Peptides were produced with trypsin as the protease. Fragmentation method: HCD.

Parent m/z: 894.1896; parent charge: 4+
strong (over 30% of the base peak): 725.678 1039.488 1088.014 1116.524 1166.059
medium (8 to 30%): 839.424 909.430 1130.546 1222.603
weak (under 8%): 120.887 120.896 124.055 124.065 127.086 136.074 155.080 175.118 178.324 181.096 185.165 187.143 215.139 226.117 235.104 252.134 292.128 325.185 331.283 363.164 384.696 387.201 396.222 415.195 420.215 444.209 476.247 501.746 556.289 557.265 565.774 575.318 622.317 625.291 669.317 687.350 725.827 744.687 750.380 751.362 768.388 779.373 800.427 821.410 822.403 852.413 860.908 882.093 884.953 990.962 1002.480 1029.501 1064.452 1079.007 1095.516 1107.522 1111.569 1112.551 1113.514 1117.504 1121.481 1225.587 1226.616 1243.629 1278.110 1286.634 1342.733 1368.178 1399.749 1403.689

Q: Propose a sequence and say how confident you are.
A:
#1 TLNDPQVAYQLVGPPYPYTETDAHGWSELRR [99%]

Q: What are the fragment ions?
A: y19²⁺ (1116.524), y18²⁺ (1088.014), y18³⁺ (725.678), y20²⁺ (1166.059), y17²⁺ (1039.488), y15²⁺ (909.430), b10 (1130.546), b8 (839.424), y21²⁺ (1222.603), a2 (187.143), immonium Y (136.074), b11 (1243.629), y9 (1111.569), b7 (768.388), y16²⁺ (990.962), internal YQ (292.128), y19³⁺ (744.687), y22²⁺ (1286.634), y18-H2O²⁺ (1079.007), b4 (444.209), y19-H2O²⁺ (1107.522), y9²⁺ (556.289), b9 (1002.480), internal PQ (226.117), y24²⁺ (1403.689), b6 (669.317), internal GP-CO (127.086), y1 (175.118), b2 (215.139), internal GPP (252.134), b8-H2O (821.410), b8-NH3 (822.403), internal PQVAYQ (687.350), internal GPPY (415.195), y13²⁺ (779.373), internal GP (155.080), b10-NH3 (1113.514), internal AYQL (476.247), internal PQVA (396.222), y14²⁺ (860.908), b7-H2O (750.380), b7-NH3 (751.362), y22-NH3²⁺ (1278.110), internal AYQ (363.164), internal PQV (325.185)